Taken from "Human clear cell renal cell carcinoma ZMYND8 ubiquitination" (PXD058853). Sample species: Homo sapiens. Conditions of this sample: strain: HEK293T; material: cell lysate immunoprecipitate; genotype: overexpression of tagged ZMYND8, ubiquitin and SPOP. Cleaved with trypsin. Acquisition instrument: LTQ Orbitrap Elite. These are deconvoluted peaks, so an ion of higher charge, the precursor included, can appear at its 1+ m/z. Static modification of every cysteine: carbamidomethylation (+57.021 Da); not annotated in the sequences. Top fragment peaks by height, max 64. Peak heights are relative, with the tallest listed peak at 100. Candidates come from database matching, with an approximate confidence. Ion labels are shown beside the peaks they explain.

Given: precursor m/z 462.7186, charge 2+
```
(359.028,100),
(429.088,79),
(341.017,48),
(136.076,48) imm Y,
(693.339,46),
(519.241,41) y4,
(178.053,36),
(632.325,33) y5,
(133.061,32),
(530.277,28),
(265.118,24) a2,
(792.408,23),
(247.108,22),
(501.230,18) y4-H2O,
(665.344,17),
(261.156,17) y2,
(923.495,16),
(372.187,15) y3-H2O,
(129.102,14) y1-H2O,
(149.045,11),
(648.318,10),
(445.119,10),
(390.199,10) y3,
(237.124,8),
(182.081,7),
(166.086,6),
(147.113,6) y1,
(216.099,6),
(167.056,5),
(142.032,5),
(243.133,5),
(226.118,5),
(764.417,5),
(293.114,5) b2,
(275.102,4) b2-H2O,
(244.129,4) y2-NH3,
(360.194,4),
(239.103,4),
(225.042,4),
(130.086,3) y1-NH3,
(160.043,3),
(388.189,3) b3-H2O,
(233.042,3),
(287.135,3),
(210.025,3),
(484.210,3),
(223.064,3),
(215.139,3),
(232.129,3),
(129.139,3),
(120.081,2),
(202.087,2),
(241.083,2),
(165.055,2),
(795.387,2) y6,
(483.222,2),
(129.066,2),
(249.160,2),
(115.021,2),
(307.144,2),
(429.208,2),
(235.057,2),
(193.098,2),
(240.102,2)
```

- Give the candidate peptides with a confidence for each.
  EYIEENK
How sure: very high, 99%

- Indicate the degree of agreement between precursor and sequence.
  The mass error is -1.1 ppm, as the calculated m/z is 462.7191.

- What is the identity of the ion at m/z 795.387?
  m/z 795.387 is y6: the last 6 residues (YIEENK), charge 1+.

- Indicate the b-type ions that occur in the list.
  b2.

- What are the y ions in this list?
  y1, y2, y3, y4, y5 and y6.